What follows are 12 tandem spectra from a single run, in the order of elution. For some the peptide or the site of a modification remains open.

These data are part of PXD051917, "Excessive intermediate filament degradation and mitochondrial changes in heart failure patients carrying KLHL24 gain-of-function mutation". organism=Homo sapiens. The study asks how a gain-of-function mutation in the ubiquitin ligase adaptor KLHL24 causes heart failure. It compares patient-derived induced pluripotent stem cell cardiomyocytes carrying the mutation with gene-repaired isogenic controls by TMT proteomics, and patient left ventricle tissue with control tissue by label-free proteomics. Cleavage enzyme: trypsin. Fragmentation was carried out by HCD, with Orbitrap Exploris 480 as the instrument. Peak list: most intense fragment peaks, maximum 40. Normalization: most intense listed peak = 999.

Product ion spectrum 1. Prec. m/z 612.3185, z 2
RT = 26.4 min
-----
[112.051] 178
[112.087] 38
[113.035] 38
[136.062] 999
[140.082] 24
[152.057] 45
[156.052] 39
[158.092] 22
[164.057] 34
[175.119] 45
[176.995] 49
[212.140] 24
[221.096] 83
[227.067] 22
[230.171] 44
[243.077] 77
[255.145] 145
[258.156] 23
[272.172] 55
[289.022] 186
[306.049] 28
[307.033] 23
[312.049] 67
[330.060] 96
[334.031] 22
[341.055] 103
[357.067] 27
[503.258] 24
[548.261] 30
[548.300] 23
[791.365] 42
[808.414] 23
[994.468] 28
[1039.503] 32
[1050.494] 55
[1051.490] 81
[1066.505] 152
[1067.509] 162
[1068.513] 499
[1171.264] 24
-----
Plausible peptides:
  (+304.21)-QNSSSGSPR - 0.90
Share of listed intensity explained: 11%
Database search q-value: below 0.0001
Precursor neutral mass: 1222.622 Da
Annotated peaks: 112.087 (Imm-R-17) | 158.092 (y1-17) | 175.119 (y1) | 255.145 (y2-17) | 272.172 (y2) | 503.258 (y5) | 791.365 (y8) | 808.414 (b5)

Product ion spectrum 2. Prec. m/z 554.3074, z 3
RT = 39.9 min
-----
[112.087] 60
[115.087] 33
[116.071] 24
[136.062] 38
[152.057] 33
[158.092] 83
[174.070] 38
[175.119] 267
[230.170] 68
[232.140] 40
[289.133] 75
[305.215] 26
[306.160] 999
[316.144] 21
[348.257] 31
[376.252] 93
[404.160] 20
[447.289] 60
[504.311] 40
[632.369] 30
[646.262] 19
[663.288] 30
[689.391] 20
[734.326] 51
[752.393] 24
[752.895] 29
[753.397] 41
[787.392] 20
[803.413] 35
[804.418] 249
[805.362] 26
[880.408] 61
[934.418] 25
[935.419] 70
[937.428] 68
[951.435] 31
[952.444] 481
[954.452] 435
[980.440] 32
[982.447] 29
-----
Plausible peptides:
  (+304.21)-RTGPTQQQVEGR - 0.60
Precursor neutral mass: 1659.900 Da
Annotated peaks: 112.087 (Imm-R-17) | 158.092 (y1-17) | 175.119 (y1) | 232.140 (y2) | 305.215 (tag ion)
Probably co-isolated: (+304.21)-AAGQGDMR (2+, m/z 555.29): 306.160 (y2) | 447.289 (b2) | 504.311 (b3) | 632.369 (b4) | 663.288 (y6) | 689.391 (b5) | 734.326 (y7) | 804.418 (b6)

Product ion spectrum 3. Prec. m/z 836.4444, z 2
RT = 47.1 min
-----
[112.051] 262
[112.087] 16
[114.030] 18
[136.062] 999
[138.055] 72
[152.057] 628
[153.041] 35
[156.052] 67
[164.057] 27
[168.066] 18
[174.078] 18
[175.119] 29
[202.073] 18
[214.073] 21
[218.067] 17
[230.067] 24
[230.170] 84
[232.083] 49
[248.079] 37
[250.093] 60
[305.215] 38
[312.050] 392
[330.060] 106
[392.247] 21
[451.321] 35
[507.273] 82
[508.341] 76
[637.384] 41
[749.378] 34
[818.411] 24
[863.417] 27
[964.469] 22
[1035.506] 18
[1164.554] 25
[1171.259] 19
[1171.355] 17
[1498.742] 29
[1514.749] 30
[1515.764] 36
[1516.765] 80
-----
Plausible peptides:
  (+304.21)-SDQNNTAEGK(+304.21) - 0.90
Share of listed intensity explained: 11%
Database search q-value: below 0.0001
Precursor neutral mass: 1670.874 Da
Annotated peaks: 305.215 (tag ion) | 392.247 (b1) | 451.321 (y1) | 507.273 (b2) | 508.341 (y2) | 637.384 (y3) | 749.378 (b4) | 863.417 (b5) | 964.469 (b6) | 1035.506 (b7) | 1164.554 (b8)

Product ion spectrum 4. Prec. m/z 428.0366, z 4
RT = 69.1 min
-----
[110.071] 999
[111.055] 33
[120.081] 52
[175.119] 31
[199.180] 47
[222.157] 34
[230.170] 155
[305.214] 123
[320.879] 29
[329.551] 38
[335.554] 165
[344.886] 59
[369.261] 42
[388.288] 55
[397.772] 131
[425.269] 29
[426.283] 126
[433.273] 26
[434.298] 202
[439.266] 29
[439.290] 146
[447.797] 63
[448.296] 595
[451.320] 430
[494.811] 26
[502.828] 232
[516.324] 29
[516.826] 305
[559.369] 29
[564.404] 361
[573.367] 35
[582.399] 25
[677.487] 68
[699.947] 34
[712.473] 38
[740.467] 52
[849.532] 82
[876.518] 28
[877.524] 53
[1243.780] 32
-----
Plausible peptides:
  (+304.21)-K(+304.21)GTHLLK(+304.21) - 0.99
Share of listed intensity explained: 65%
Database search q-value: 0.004
Precursor neutral mass: 1708.117 Da
Annotated peaks: 110.071 (Imm-H) | 305.214 (tag ion) | 344.886 (b4(3+)) | 369.261 (b1(2+)) | 397.772 (b2(2+)) | 439.290 (b3-18(2+)) | 448.296 (b3(2+)) | 451.320 (y1) | 516.826 (b4(2+)) | 564.404 (y2) | 573.367 (b5(2+)) | 677.487 (y3)

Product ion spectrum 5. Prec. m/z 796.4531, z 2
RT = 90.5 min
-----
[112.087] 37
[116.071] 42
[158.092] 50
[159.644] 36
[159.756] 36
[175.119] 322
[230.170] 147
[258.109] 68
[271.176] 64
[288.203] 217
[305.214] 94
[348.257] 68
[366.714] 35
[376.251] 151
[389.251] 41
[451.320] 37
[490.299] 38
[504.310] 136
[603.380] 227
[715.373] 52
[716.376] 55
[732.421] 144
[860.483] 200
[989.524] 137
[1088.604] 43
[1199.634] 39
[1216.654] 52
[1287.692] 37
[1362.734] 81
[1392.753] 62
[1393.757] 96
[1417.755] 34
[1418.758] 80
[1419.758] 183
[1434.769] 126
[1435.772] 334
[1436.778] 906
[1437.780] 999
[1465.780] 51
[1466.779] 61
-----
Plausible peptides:
  (+304.21)-AQVEQELTTLR - 0.99
Share of listed intensity explained: 37%
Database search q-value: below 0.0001
Precursor neutral mass: 1590.892 Da
Annotated peaks: 112.087 (Imm-R-17) | 158.092 (y1-17) | 175.119 (y1) | 271.176 (y2-17) | 288.203 (y2) | 305.214 (tag ion) | 348.257 (a1) | 366.714 (y6(2+)) | 376.251 (b1) | 389.251 (y3) | 490.299 (y4) | 504.310 (b2) | 603.380 (b3) | 732.421 (b4) | 860.483 (b5) | 989.524 (b6) | 1088.604 (y9) | 1199.634 (y10-17) | 1216.654 (y10)

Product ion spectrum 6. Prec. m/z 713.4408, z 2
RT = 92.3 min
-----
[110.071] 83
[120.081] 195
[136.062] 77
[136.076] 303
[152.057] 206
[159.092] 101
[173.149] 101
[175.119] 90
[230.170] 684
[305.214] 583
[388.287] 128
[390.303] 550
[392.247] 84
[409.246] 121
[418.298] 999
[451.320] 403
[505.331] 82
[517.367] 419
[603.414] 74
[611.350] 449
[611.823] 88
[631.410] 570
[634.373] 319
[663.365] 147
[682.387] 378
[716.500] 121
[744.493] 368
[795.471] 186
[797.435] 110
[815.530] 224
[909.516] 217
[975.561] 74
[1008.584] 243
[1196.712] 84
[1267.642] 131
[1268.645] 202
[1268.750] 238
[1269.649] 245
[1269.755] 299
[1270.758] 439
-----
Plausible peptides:
  (+304.21)-IVNLAC(+57.02)K(+304.21) - 0.99
Share of listed intensity explained: 56%
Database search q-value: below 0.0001
Precursor neutral mass: 1424.867 Da
Annotated peaks: 305.214 (tag ion) | 390.303 (a1) | 418.298 (b1) | 451.320 (y1) | 517.367 (b2) | 603.414 (a3) | 611.350 (y2) | 631.410 (b3) | 682.387 (y3) | 716.500 (a4) | 744.493 (b4) | 795.471 (y4) | 815.530 (b5) | 909.516 (y5) | 975.561 (b6) | 1008.584 (y6)

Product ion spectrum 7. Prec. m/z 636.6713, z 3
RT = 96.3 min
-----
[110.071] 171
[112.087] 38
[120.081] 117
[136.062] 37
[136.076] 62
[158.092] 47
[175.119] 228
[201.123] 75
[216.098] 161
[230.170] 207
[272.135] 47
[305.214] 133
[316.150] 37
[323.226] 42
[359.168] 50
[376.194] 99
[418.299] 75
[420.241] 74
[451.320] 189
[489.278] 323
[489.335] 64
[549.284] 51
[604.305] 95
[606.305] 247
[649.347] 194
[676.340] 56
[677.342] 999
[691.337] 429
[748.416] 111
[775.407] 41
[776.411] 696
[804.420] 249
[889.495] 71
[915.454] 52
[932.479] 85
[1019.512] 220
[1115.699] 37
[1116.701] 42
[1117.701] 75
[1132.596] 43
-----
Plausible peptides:
  (+304.21)-DEGAVISQISDISNR - 0.99
Share of listed intensity explained: 80%
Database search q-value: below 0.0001
Precursor neutral mass: 1906.992 Da
Annotated peaks: 112.087 (Imm-R-17) | 158.092 (y1-17) | 175.119 (y1) | 201.123 (IS internal) | 216.098 (SQ internal) | 272.135 (y2-17) | 305.214 (tag ion) | 316.150 (ISD internal) | 359.168 (y3-17) | 376.194 (y3) | 420.241 (b1) | 489.278 (y4) | 549.284 (b2) | 604.305 (y5) | 606.305 (b3) | 649.347 (a4) | 677.342 (b4) | 691.337 (y6) | 748.416 (a5) | 776.411 (b5) | 804.420 (y7) | 889.495 (b6) | 915.454 (y8-17) | 932.479 (y8) | 1019.512 (y9) | 1132.596 (y10)

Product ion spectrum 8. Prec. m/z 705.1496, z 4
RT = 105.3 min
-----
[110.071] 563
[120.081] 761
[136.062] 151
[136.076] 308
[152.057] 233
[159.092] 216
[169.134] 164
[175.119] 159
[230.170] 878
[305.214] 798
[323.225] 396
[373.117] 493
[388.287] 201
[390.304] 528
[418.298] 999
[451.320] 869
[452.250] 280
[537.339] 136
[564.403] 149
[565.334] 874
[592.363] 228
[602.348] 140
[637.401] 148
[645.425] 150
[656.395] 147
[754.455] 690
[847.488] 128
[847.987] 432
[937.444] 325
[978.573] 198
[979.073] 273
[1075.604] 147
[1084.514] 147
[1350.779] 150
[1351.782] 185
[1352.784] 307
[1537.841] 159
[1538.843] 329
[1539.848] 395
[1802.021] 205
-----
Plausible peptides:
  (+304.21)-M(+15.99)IPC(+57.02)DFLIPVQTQHPIRK(+304.21) - 0.90
Share of listed intensity explained: 45%
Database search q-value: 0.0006
Precursor neutral mass: 2816.569 Da
Annotated peaks: 110.071 (Imm-H) | 120.081 (Imm-F) | 305.214 (tag ion) | 373.117 (PC(+57.02)D internal) | 451.320 (y1) | 452.250 (b1) | 537.339 (a2) | 565.334 (b2) | 592.363 (y7(2+)) | 656.395 (y8(2+)) | 754.455 (y10(2+)) | 937.444 (b5) | 1084.514 (b6)

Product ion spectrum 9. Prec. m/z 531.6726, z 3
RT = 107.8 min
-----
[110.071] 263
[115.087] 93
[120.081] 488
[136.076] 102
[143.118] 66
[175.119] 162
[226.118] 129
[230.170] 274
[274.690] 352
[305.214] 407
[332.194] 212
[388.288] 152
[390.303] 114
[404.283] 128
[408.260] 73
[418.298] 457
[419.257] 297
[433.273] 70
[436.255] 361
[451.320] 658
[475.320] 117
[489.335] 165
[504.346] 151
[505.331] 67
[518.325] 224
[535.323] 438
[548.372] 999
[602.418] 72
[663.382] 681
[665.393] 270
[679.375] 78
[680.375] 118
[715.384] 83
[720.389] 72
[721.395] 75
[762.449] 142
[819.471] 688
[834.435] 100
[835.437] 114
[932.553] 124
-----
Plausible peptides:
  (+304.21)-MVQVGLLPK(+304.21) - 0.99
Share of listed intensity explained: 51%
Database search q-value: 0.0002
Precursor neutral mass: 1591.996 Da
Annotated peaks: 274.690 (y2(2+)) | 305.214 (tag ion) | 408.260 (a1) | 436.255 (b1) | 451.320 (y1) | 535.323 (b2) | 548.372 (y2) | 663.382 (b3) | 762.449 (b4) | 819.471 (b5) | 932.553 (b6)

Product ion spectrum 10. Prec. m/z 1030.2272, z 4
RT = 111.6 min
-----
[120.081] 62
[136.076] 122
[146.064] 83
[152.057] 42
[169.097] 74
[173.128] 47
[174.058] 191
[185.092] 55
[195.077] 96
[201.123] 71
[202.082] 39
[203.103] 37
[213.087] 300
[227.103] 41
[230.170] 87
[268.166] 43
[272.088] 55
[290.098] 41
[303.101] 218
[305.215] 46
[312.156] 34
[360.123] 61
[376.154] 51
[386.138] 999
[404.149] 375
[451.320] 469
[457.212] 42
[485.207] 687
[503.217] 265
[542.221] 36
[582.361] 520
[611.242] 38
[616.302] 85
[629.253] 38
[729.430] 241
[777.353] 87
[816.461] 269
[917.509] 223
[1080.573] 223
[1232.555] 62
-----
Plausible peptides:
  (+42.01)-METVISSDSSPAVENEHPQETPESNNSVYTSFMK(+304.21) - 0.90
Share of listed intensity explained: 87%
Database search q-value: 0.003
Precursor neutral mass: 4116.880 Da
Annotated peaks: 120.081 (Imm-F) | 136.076 (Imm-Y) | 146.064 (a1) | 169.097 (PA internal) | 173.128 (TV-28 internal) | 174.058 (b1) | 185.092 (SP internal) | 201.123 (TV internal) | 202.082 (SN internal) | 227.103 (PE internal) | 268.166 (PAV internal) | 272.088 (SSD-18 internal) | 290.098 (SSD internal) | 303.101 (b2) | 305.215 (tag ion) | 376.154 (a3) | 386.138 (b3-18) | 404.149 (b3) | 451.320 (y1) | 485.207 (b4-18) | 503.217 (b4) | 542.221 (PESNN internal) | 582.361 (y2) | 616.302 (b5) | 629.253 (PESNNS internal) | 729.430 (y3) | 816.461 (y4) | 917.509 (y5) | 1080.573 (y6)

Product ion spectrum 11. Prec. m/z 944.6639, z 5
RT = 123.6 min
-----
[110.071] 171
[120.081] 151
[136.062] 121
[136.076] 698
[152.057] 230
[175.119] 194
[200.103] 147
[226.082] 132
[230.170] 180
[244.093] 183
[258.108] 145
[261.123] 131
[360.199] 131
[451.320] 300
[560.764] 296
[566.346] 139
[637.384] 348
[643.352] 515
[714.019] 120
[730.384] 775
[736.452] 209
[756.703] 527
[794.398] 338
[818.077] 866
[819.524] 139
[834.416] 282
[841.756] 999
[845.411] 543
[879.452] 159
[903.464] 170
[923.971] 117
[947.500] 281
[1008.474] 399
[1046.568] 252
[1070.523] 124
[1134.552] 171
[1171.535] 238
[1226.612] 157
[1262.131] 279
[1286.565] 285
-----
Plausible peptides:
  (+304.21)-HEAFESDLAAHQDRVEQIAAIAQELNELDYYDSPSVNAR - 0.90
Share of listed intensity explained: 74%
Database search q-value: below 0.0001
Precursor neutral mass: 4718.283 Da
Annotated peaks: 110.071 (Imm-H) | 120.081 (Imm-F) | 136.076 (Imm-Y) | 175.119 (y1) | 200.103 (AQ internal) | 244.093 (QD internal) | 258.108 (EQ internal) | 360.199 (y3) | 560.764 (b7(2+)) | 643.352 (y6) | 714.019 (b16(3+)) | 730.384 (y7) | 756.703 (b17(3+)) | 794.398 (b18(3+)) | 818.077 (b19(3+)) | 841.756 (b20(3+)) | 845.411 (y8) | 879.452 (b21(3+)) | 1008.474 (y9) | 1070.523 (b16(2+)) | 1134.552 (b17(2+)) | 1171.535 (y10) | 1226.612 (b19(2+)) | 1262.131 (b20(2+)) | 1286.565 (y11)

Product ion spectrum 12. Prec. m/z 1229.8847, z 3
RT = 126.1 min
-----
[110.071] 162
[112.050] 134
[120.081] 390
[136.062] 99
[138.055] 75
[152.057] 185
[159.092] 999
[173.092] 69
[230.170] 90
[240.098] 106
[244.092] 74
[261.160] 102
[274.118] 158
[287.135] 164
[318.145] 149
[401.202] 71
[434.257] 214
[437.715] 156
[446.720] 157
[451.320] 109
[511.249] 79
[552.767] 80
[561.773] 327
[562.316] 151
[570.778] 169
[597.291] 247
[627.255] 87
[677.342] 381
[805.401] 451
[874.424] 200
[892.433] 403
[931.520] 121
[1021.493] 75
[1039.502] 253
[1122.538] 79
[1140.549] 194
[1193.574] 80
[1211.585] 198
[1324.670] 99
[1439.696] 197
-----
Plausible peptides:
  (+304.21)-EQDQSFTALDWSWLQTEEEEHSC(+57.02)LEQAS - 0.90
Share of listed intensity explained: 67%
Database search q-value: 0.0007
Precursor neutral mass: 3686.632 Da
Annotated peaks: 110.071 (Imm-H) | 120.081 (Imm-F) | 159.092 (Imm-W) | 173.092 (TA internal) | 244.092 (QD internal) | 274.118 (WS internal) | 287.135 (y3-18) | 401.202 (TALD internal) | 434.257 (b1) | 562.316 (b2) | 677.342 (b3) | 805.401 (b4) | 874.424 (b5-18) | 892.433 (b5) | 1021.493 (b6-18) | 1039.502 (b6) | 1122.538 (b7-18) | 1140.549 (b7) | 1193.574 (b8-18) | 1211.585 (b8) | 1324.670 (b9) | 1439.696 (b10)